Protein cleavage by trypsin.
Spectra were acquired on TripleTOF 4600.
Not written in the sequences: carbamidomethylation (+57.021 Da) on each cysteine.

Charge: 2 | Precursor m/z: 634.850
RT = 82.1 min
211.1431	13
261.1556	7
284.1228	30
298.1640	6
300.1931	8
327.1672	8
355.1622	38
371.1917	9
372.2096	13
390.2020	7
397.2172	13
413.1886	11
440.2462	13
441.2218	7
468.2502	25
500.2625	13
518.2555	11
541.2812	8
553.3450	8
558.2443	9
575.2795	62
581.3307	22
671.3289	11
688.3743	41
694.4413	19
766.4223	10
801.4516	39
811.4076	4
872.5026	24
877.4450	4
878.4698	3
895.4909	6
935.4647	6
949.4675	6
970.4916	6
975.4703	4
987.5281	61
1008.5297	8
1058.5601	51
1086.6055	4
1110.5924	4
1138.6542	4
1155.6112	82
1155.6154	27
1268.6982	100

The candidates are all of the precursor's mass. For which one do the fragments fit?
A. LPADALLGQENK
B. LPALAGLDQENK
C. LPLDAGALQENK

Option A. Totals of matched b and y ions: 13 for A, 8 for B and 7 for C.

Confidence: 99%
Peak labels: 211.1431 -> b2, 261.1556 -> y2, 355.1622 -> internal-PADA, 371.1917 -> internal-ADAL, 390.2020 -> y3, 397.2172 -> b4, 468.2502 -> b5, 518.2555 -> y4, 558.2443 -> y5-NH3, 575.2795 -> y5, 581.3307 -> b6, 671.3289 -> y6-NH3, 688.3743 -> y6, 801.4516 -> y7, 872.5026 -> y8, 970.4916 -> y9-NH3, 987.5281 -> y9, 1008.5297 -> b10, 1058.5601 -> y10, 1155.6112 -> y11, 1268.6982 -> prec